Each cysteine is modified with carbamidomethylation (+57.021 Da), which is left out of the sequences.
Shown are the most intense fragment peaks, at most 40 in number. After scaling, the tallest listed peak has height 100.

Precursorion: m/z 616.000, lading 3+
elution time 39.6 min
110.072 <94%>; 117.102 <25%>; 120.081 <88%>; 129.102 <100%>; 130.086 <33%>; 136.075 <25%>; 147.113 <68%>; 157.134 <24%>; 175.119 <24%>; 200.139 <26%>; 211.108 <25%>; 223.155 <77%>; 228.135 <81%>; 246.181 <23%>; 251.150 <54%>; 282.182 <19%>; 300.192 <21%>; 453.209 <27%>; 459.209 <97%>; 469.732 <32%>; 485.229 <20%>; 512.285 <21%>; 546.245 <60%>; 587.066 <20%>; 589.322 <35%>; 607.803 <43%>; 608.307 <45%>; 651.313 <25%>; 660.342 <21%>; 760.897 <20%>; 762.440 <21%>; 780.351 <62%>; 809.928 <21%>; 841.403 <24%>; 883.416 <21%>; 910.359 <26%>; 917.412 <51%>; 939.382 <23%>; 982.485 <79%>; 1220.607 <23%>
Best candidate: VQVSLVAEDSTKPHAHK - good
Modified residues: none | Formula: C80H132N24O26 | Intensity explained: 35% | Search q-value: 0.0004 | Source protein: RHD domain-containing protein (DPMN_026816, A0A9D4LVX5) | Position in protein: 97-113 | Measured neutral mass: 1844.978 Da
Peak labels:
110.072 <94%> "H immonium"; 117.102 <25%> "unknown"; 120.081 <88%> "unknown"; 129.102 <100%> "y1-H2O"; 130.086 <33%> "y1-NH3"; 136.075 <25%> "unknown"; 147.113 <68%> "y1"; 157.134 <24%> "unknown"; 175.119 <24%> "unknown"; 200.139 <26%> "a2"; 211.108 <25%> "b2-NH3"; 223.155 <77%> "unknown"; 228.135 <81%> "b2"; 246.181 <23%> "unknown"; 251.150 <54%> "unknown"; 282.182 <19%> "internal VSL-H2O"; 300.192 <21%> "internal VSL"; 453.209 <27%> "unknown"; 459.209 <97%> "unknown"; 469.732 <32%> "unknown"; 485.229 <20%> "unknown"; 512.285 <21%> "unknown"; 546.245 <60%> "unknown"; 587.066 <20%> "unknown"; 589.322 <35%> "y5"; 607.803 <43%> "unknown"; 608.307 <45%> "unknown"; 651.313 <25%> "unknown"; 660.342 <21%> "y12^2"; 760.897 <20%> "unknown"; 762.440 <21%> "unknown"; 780.351 <62%> "unknown"; 809.928 <21%> "y15^2"; 841.403 <24%> "unknown"; 883.416 <21%> "unknown"; 910.359 <26%> "unknown"; 917.412 <51%> "unknown"; 939.382 <23%> "unknown"; 982.485 <79%> "unknown"; 1220.607 <23%> "y11"

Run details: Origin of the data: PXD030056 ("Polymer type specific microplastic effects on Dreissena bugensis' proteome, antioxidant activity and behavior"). The sample is from Dreissena rostriformis bugensis. Sample conditions: material: digestive gland. Peptides were generated by digestion with trypsin. Instrument of acquisition: Q Exactive HF-X.